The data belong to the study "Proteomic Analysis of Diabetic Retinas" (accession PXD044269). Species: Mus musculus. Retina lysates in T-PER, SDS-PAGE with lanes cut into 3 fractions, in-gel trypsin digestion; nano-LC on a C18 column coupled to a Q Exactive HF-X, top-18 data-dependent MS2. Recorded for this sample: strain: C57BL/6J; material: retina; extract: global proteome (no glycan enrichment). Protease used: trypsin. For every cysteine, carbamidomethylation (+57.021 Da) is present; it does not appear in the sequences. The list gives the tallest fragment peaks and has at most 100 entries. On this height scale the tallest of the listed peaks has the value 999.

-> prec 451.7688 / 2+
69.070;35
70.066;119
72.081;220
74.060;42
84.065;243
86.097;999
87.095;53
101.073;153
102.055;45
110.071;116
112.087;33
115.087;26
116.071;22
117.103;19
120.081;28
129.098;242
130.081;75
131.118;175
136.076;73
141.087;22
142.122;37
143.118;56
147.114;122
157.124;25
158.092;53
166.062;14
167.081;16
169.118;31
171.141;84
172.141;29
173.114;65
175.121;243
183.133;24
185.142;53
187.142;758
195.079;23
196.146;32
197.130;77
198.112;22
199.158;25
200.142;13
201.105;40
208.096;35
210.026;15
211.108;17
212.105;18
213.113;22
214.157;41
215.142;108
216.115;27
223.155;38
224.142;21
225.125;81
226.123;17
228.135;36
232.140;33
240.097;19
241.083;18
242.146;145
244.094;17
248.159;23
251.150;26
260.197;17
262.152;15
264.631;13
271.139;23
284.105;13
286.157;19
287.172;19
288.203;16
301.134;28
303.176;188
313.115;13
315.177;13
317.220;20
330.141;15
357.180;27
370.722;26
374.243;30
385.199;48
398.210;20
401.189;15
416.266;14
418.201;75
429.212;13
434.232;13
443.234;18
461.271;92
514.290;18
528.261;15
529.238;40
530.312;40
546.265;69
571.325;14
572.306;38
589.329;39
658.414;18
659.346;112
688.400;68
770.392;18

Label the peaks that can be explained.
147.114 y(1) +K | 260.197 y(2) +I | 317.220 y(3) +G | 374.243 y(4) +G | 461.271 y(5) +S | 589.329 y(6) +Q | 688.400 y(7) +V | 215.142 b(2) +TI | 571.325 y(6)-H2O | 572.306 y(6)-NH3 | 197.130 b(2)-H2O | 74.060 a(1) | 187.142 a(2) | 228.135 int(GGI) | 330.141 int(QSGG) | 72.081 V immonium | 86.097 L/I immonium

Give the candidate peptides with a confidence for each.
TIVQSGGIK
Confidence: 99%
Other possibilities: none in contention

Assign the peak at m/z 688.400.
At m/z 688.400 the ion is y(7), which denotes the last 7 residues (VQSGGIK), charge 1+.